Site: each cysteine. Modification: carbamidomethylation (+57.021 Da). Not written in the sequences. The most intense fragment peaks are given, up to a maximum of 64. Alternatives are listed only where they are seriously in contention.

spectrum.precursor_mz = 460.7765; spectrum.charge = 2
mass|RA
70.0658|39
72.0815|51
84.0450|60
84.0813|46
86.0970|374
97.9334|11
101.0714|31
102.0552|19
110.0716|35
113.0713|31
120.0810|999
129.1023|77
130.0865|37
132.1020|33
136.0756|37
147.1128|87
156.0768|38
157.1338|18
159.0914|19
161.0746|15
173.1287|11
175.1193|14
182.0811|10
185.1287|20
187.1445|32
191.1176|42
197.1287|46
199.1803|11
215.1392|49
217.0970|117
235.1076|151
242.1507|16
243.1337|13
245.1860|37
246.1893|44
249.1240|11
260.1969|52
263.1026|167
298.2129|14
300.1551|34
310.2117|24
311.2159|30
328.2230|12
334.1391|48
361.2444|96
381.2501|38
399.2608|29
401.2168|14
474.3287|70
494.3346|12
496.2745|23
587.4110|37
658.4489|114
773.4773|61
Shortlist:
* FDALITLK | 0.99
Modified residues: none
Mass error: +0.6 ppm
Intensity explained: 76%
Bond coverage: 7 of 7
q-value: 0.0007
Protein match: Gelsolin-like domain-containing protein (NEMVEDRAFT_v1g98719, A7RZ87)
Cleavage: one end was not made by the enzyme
Peak annotations:
84.0813  K-NH3 immonium
86.0970  L/I immonium
120.0810  F immonium
129.1023  y1-H2O+
130.0865  y1-NH3+
147.1128  y1+
157.1338  internal AL-CO
185.1287  internal AL
187.1445  internal IT-CO
197.1287  internal IT-H2O
215.1392  internal IT
235.1076  a2+
260.1969  y2+
263.1026  b2+
298.2129  internal ALI
300.1551  internal DAL
310.2117  internal LIT-H2O
328.2230  internal LIT
334.1391  b3+
361.2444  y3+
399.2608  internal ALIT
474.3287  y4+
587.4110  y5+
658.4489  y6+
773.4773  y7+

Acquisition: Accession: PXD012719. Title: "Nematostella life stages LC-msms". Sample origin: Nematostella vectensis. The peptides result from digestion with trypsin. The peptide ions were fragmented by HCD; the mass spectrometer was Q Exactive.